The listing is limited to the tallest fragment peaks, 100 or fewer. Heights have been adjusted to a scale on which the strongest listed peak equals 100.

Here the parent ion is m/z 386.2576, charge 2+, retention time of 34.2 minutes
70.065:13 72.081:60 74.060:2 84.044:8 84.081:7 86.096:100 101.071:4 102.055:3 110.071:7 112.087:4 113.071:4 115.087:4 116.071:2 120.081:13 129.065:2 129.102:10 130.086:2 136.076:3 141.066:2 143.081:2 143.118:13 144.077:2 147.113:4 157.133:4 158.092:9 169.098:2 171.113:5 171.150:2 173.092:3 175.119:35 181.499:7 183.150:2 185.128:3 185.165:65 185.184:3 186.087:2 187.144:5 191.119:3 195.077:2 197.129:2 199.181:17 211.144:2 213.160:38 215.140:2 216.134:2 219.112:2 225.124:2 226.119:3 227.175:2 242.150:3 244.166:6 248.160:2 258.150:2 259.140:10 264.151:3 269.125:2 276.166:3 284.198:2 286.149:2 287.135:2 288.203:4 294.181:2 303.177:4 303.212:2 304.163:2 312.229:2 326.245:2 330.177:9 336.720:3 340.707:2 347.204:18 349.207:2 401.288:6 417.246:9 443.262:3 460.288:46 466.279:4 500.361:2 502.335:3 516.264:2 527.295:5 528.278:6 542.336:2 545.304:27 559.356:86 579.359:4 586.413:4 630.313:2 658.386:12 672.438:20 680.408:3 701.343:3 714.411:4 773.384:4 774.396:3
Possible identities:
* VLASLLR 0.95
Modifications: none | Elemental formula: C35H66N10O9 | Mass error: -1.0 ppm | Share of listed intensity explained: 55% | Bond coverage: 6 of 6 | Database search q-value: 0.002 | Measured neutral mass: 770.501 Da | Order taken from the database: none
Peak assignments: y1 (175.119), y2 (288.203), y3 (401.288), y5 (559.356), y6 (672.438), y6^2+ (336.720), b2 (213.160), b3 (284.198), y1-NH3 (158.092), a2 (185.165), LA-CO internal (157.133), LA internal (185.128), LL-CO internal (199.181), LL internal (227.175), imm. V (72.081), imm. L/I (86.096), imm. R-NH3 (112.087)

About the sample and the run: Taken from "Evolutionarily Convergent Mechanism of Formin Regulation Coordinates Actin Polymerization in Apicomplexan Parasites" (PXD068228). Taxonomy: Toxoplasma gondii ME49. Conditions of this sample: strain: ME49; extract: in-gel tryptic digest. Proteins were cut into peptides with trypsin. Run on Orbitrap Eclipse.